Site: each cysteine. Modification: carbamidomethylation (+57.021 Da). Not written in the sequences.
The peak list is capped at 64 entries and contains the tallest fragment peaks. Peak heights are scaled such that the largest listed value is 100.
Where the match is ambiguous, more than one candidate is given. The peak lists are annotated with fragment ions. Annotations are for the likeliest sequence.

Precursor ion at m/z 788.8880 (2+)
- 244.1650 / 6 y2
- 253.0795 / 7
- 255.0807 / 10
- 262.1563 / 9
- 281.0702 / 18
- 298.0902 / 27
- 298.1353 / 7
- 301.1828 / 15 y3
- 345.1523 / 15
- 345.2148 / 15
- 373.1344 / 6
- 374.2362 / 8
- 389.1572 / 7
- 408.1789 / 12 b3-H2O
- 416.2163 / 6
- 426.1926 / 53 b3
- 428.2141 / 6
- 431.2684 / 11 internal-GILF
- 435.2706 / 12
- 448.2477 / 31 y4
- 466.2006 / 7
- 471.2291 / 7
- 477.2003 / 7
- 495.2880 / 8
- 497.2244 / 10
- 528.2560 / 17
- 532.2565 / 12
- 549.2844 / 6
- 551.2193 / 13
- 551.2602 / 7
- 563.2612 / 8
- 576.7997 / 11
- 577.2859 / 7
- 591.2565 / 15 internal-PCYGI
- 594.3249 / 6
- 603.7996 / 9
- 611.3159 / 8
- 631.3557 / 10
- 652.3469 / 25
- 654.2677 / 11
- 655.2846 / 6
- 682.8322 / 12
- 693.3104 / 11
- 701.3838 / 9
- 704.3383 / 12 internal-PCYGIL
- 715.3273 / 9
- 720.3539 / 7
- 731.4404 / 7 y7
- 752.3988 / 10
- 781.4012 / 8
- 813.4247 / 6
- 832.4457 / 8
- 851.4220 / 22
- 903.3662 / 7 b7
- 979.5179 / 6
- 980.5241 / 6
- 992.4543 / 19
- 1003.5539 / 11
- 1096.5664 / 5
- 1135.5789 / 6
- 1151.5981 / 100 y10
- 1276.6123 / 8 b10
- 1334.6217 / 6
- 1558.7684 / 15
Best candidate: CHKPCYGILFGPK (confidence 0.99)
Mods: only the fixed ones
Elemental formula: C72H109N19O17S2
Precursor mass error: -4.8 ppm
Bond coverage: 6 of 12
Protein: Cysteine-rich protein 2 (CRIP2, P52943)
Protein positions: 174-186
Organism: Homo sapiens
Measured neutral mass: 1575.761 Da
Residues whose order the peaks leave open: C1-K3, P4-Y6, P12-K13

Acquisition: Organism of origin: Homo sapiens. Protease used: trypsin. Acquisition was done on timsTOF Pro. Multiply charged fragments may be listed at their singly charged m/z, since the data were charge-deconvoluted.